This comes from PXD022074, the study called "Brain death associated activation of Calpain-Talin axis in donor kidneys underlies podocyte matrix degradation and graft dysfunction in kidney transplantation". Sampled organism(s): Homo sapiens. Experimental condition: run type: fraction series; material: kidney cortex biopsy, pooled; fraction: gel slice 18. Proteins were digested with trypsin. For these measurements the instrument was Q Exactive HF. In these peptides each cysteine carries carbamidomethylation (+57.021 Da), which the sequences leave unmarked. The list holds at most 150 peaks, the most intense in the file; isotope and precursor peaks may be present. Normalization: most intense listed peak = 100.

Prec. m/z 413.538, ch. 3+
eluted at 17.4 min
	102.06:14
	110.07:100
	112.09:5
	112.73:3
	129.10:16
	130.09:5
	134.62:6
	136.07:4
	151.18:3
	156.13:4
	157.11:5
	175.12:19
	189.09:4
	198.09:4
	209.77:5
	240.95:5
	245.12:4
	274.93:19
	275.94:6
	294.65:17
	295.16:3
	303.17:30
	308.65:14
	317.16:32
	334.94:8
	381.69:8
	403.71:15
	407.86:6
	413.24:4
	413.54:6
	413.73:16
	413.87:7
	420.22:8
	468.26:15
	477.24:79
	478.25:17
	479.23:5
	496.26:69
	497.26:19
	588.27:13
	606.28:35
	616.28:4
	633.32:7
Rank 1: RPGANHEGSASR (prob. 0.90)
Monoisotopic mass: 1237.5912 Da
Share of listed intensity explained: 71%
Bond coverage: 5 of 11
Protein match: Zinc transporter ZIP1 (SLC39A1, Q9NY26)
Position in protein: 54-65
Neutral mass: 1237.592 Da
Residues the ladder does not order: R1-N5, S9-S11
Explained peaks:
110.07 H immonium
477.24 y5
496.26 b5
606.28 y6
317.16 b6^2
175.12 y1
478.25 y5 M+1
468.26 a5
308.65 b6-17^2
102.06 E immonium
588.27 y6-18
420.22 y4
381.69 b7^2
633.32 b6
413.87 parent^3 M+1
413.54 parent^3
407.86 parent-17^3
112.09 R-17 immonium
157.11 y1-18
479.23 b5-17
245.12 y2-17